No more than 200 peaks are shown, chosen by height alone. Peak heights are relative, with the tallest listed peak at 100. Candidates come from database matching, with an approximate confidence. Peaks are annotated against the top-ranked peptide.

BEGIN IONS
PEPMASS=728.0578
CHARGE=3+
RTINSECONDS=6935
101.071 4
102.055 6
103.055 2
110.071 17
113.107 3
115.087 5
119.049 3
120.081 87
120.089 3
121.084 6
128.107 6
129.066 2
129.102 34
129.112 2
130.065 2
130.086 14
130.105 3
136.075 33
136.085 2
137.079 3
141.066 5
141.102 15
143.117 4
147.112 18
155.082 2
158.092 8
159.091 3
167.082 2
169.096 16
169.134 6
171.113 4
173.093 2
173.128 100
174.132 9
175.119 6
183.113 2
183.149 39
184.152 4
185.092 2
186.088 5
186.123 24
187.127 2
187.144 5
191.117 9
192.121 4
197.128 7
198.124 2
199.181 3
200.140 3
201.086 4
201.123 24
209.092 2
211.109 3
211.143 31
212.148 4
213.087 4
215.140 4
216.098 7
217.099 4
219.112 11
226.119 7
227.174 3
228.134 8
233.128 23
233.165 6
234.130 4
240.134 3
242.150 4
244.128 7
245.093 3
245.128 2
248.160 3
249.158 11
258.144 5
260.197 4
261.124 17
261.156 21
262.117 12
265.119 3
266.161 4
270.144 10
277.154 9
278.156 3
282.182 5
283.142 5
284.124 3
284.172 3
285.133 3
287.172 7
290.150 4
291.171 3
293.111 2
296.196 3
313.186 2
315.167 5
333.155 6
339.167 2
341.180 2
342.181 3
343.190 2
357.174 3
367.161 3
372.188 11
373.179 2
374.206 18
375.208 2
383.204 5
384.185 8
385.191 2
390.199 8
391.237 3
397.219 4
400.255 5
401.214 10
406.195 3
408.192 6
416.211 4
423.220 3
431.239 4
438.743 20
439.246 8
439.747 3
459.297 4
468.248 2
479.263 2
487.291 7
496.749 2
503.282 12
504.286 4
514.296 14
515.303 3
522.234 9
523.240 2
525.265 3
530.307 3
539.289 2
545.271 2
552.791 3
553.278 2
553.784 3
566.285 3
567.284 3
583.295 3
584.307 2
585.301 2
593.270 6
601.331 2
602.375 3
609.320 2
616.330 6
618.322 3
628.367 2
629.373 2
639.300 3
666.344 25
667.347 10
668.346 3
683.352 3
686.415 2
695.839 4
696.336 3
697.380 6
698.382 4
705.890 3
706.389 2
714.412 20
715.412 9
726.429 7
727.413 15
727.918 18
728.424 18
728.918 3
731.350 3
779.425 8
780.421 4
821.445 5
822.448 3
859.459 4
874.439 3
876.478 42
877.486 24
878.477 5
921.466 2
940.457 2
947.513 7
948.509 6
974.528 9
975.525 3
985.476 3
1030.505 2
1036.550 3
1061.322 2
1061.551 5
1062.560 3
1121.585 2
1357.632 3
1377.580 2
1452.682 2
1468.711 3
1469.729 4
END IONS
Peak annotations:
y1 +K	147.112
y2 +N	261.156
y3 +E	390.199
y4 +L	503.282
y5 +Y	666.344
y6 +I	779.425
y7 +P	876.478
y7^2+	438.743
y8 +A	947.513
y9 +N	1061.551
b2 +SI	201.123
b3 +N	315.167
b4 +T	416.211
b5 +K(cam)	601.331
b6 +I	714.412
b8 +PY	974.528
b9 +F	1121.585
b10^2+ +N	618.322
y1-18	129.102
y1-17	130.086
y2-17	244.128
y3-18	372.188
y7-17	859.459
b2-18	183.113
b5-17	584.307
b6-17	697.380
b9-17^2+	552.791
b10-18^2+	609.320
a2	173.128
a3	287.172
a6	686.415
internal AP-28	141.102
internal NA-28	158.092
internal AP	169.096
internal IP-28	183.149
internal NA	186.088
internal IN-28	200.140
internal IP	211.143
internal NT	216.098
internal IN	228.134
internal PY-28	233.128
internal IY-28	249.158
internal PY	261.124
internal FN	262.117
internal IY	277.154
internal API	282.182
internal FNA	333.155
internal LEN-18	339.167
internal LEN	357.174
internal IPY	374.206
internal NTK(cam)-18	383.204
internal TK(cam)I	400.255
internal NTK(cam)	401.214
internal YLE	406.195
internal PYF	408.192
internal PIYL	487.291
internal INTK(cam)	514.296
internal PYFN	522.234
internal PYFNA	593.270
internal PIYLE	616.330
imm E	102.055
imm F	120.081
imm Y	136.075
imm F 13C	121.084
imm Y 13C	137.079
a2 13C	174.132
internal IP-28 13C	184.152
internal IP 13C	212.148
internal PY-28 13C	234.130
internal IY 13C	278.156
internal IPY 13C	375.208
y7^2+ 13C	439.246
y7^2+ 13C2	439.747
y4 13C	504.286
internal INTK(cam) 13C	515.303
internal PYFN 13C	523.240
y5 13C	667.347
y5 13C2	668.346
b6-17 13C	698.382
b6 13C	715.412
y7 13C	877.486
y8 13C	948.509
b8 13C	975.525
y9 13C	1062.560
Candidates, best first:
1. SINTK(cam)IPYFNAPIYLENK (confidence 0.75)
2. anything else (confidence 0.25)
Neutral mass: 2181.152 Da

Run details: Sampled organism(s): Saccharomycopsis capsularis. Sample conditions: strain: NRRL Y-17639; genotype: tRNA-Leu(CAG) deletion; material: cells; treatment: sporulation condition; medium: YM agar; time: 24 days at 25 °C. For digestion, trypsin was used. The measurements used Q Exactive as the mass spectrometer and HCD for fragmentation.